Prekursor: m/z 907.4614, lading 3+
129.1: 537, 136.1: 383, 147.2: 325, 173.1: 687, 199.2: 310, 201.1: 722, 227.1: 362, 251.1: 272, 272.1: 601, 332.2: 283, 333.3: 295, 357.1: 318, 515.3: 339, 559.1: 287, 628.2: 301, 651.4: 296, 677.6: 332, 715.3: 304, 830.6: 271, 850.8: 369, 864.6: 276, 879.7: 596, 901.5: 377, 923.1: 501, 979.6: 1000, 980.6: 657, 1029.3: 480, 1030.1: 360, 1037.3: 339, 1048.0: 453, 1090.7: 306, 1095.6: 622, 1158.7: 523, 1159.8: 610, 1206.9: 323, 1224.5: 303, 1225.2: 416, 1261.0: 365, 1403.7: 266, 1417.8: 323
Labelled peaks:
y19²⁺	979.6
b2	201.1
a2	173.1
b3	272.1
y17²⁺	879.7
y1-H2O	129.1
y11	1158.7
y18²⁺	923.1
y20²⁺	1029.3
y9	901.5
y16²⁺	850.8
y1	147.2
y14²⁺	715.3
y23²⁺	1224.5
y3	333.3
b6²⁺	332.2
y8	830.6
b13	1403.7
Sequences that fit:
- SLAMEMVLSGDRISAQEAQQAGLVSK via the M+1 peak (prob. 85%)
Share of listed intensity explained: 51%
Order taken from the database: S1-L2, M4-M6, D11-R12, S14-A15, Q16-E17, Q19-L23, V24-S25

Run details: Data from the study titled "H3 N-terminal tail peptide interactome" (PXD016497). The sample material stems from Xenopus laevis. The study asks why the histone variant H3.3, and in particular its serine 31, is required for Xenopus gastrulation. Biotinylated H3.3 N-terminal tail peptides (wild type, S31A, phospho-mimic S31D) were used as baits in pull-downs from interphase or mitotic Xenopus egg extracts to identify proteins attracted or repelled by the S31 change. Protease used: trypsin. For these measurements the instrument was Orbitrap Fusion and fragmentation was done by HCD. Fragments were measured at unit resolution, so match them within 0.5 m/z.